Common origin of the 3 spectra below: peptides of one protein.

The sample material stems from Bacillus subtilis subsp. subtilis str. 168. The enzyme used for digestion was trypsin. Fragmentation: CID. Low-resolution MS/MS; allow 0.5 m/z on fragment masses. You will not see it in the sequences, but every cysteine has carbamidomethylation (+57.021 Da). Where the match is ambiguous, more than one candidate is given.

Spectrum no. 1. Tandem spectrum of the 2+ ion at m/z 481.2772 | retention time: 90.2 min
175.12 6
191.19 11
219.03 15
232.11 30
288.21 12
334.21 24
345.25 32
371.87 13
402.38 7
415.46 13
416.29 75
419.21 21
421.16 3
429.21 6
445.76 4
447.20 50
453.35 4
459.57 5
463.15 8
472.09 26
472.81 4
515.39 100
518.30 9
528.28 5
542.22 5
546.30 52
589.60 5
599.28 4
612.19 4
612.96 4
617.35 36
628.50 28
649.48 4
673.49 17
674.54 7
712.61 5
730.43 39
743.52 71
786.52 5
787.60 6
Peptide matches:
1. AFDIVAIGR, confident, 99%
Identified fragments: 175.12 y(1) +R, 232.11 y(2) +G, 345.25 y(3) +I, 416.29 y(4) +A, 515.39 y(5) +V, 628.50 y(6) +I, 743.52 y(7) +D, 445.76 y(8)++ +F, 219.03 b(2) +AF, 334.21 b(3) +D, 447.20 b(4) +I, 546.30 b(5) +V, 617.35 b(6) +A, 730.43 b(7) +I, 787.60 b(8) +G, 429.21 b(4)-H2O, 528.28 b(5)-H2O, 599.28 b(6)-H2O, 191.19 a(2), 419.21 a(4), 518.30 a(5), 472.09 p-H2O++

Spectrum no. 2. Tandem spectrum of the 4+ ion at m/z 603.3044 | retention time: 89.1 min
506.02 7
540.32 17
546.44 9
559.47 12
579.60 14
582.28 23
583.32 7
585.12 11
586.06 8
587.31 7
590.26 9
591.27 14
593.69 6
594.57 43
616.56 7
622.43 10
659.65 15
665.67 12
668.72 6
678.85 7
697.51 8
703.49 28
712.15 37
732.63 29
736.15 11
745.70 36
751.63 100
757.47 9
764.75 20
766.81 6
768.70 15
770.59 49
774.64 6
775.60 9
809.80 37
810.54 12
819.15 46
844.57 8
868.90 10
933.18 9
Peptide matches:
1. TGGSNEESVNHLFGHSADLVVIK, confident, 98%
Identified fragments: 757.47 y(7), 844.57 y(8) +S, 593.69 y(11)++ +FGH, 775.60 y(14)++ +NHL, 868.90 y(16)++ +SV, 579.60 y(16)+++, 933.18 y(17)++ +E, 665.67 y(18)+++ +E, 732.63 y(20)+++ +SN, 751.63 y(21)+++ +G, 770.59 y(22)+++ +G

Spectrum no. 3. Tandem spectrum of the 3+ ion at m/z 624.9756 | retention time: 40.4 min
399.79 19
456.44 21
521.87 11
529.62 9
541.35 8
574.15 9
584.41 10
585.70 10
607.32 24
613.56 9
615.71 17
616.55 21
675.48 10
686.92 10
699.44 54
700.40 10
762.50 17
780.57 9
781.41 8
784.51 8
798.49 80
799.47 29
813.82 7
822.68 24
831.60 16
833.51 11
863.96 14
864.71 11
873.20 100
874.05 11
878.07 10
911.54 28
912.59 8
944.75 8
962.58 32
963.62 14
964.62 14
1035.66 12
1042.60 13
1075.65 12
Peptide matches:
1. KTGVDTTQMIVDQDGHK, confident, 99%
Identified fragments: 584.41 y(5), 699.44 y(6) +D, 798.49 y(7) +V, 399.79 y(7)++, 911.54 y(8) +I, 1042.60 y(9) +M, 521.87 y(9)++, 686.92 y(12)++ +TTQ, 822.68 y(15)++ +GVD, 873.20 y(16)++ +T, 831.60 b(8), 962.58 b(9) +M, 1075.65 b(10) +I, 675.48 a(7), 456.44 y(8)++ or y(4), 863.96 b(16)++ or y(16)-H2O++, 700.40 y(6) isotope, 799.47 y(7) isotope, 912.59 y(8) isotope, 963.62 b(9) isotope

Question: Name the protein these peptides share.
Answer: 5-dehydro-2-deoxygluconokinase (iolC, P42414).

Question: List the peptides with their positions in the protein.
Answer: AFDIVAIGR (10-18), KTGVDTTQMIVDQDGHK (81-97), TGGSNEESVNHLFGHSADLVVIK (216-238).

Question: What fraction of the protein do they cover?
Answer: The peptides include 49 of the 325 residues of the protein (15%).